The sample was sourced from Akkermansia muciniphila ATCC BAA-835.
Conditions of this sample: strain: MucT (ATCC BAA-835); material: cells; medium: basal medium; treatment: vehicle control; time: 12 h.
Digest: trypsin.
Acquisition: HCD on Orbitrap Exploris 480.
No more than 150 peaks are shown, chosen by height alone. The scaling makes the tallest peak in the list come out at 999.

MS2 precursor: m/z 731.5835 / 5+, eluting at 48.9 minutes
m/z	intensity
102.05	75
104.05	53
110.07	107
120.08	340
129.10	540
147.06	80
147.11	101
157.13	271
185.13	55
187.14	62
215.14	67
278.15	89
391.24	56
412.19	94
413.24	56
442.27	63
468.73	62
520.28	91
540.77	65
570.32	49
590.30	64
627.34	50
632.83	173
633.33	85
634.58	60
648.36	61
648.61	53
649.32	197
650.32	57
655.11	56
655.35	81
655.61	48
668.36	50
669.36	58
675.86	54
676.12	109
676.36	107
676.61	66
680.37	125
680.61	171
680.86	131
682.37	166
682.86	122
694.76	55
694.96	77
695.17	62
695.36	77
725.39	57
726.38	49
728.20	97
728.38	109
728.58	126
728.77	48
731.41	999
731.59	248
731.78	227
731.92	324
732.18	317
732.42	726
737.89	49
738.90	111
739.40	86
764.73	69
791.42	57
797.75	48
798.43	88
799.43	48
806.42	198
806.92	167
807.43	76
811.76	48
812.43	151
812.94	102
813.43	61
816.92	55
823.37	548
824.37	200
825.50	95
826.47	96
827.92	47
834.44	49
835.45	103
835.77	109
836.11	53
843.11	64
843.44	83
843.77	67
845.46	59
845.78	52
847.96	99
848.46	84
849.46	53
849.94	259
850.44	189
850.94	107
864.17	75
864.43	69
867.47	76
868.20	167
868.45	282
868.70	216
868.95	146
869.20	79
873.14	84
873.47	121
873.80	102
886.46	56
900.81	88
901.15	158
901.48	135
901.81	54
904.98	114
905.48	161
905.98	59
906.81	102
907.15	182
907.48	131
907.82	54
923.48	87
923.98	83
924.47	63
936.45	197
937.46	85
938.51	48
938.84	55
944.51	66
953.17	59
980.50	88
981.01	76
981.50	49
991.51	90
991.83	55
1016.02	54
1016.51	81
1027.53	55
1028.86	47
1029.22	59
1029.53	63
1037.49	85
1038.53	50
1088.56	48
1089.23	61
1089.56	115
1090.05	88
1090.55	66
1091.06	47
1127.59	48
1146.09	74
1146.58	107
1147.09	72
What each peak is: 147.11 y1 +K; 278.15 y2 +M; 391.24 y3 +L; 520.28 y4 +E; 649.32 y5 +E; 823.37 y6 +C[Propionamide]; 412.19 y6 2+; 936.45 y7 +L; 468.73 y7 2+; 1037.49 y8 +T; 737.89 y12 2+; 806.42 y13 2+ +H; 849.94 y14 2+ +S; 923.48 y15 2+ +F; 980.50 y16 2+ +N; 1016.02 y17 2+ +A; 1146.09 y19 2+ +IF; 843.11 y21 3+ +HV; 1028.86 y26 3+; 694.76 y29 5+ +KEQ; 185.13 b2 +AI; 442.27 b4 +KE; 570.32 b5 +Q; 798.43 b7 +LD; 1127.59 b10 +SLE; 632.83 b11 2+ +H; 682.37 b12 2+ +V; 738.90 b13 2+ +I; 812.43 b14 2+ +F; 847.96 b15 2+ +A; 904.98 b16 2+ +N; 811.76 b21 3+; 835.45 b22 3+ +A; 873.14 b23 3+ +I; 906.81 b24 3+ +T; 944.51 b25 3+ +L; 1088.56 b28 3+ +C[Propionamide]EE; 129.10 y1-H2O; 867.47 b8-H2O; 868.45 b8-NH3; 157.13 a2; 187.14 int IT-CO; 215.14 int IT; 102.05 immonium E; 104.05 immonium M; 110.07 immonium H; 120.08 immonium F; 633.33 b11 2+ iso1; 650.32 y5 iso1; 682.86 b12 2+ iso1; 694.96 y29 5+ iso1; 739.40 b13 2+ iso1; 799.43 b7 iso1; 806.92 y13 2+ iso1; 807.43 y13 2+ iso2; 812.94 b14 2+ iso1; 813.43 b14 2+ iso2; 824.37 y6 iso1; 843.44 y21 3+ iso1; 843.77 y21 3+ iso2; 848.46 b15 2+ iso1; 850.44 y14 2+ iso1; 850.94 y14 2+ iso2; 873.47 b23 3+ iso1; 873.80 b23 3+ iso2; 905.48 b16 2+ iso1; 905.98 b16 2+ iso2; 907.15 b24 3+ iso1; 907.48 b24 3+ iso2; 907.82 b24 3+ iso3; 923.98 y15 2+ iso1; 937.46 y7 iso1; 981.01 y16 2+ iso1; 1016.51 y17 2+ iso1
Best hit: AIKEQLDSLEHVIFANFSHRPAITLC[Propionamide]EELMK
Estimated probability: 90%
Modified residues: propionamide on C26; Formula: C163H261N43O48S2; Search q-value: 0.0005; Order taken from the database: A1-I2, K3-E4, L6-D7, S8-E10, R20-P21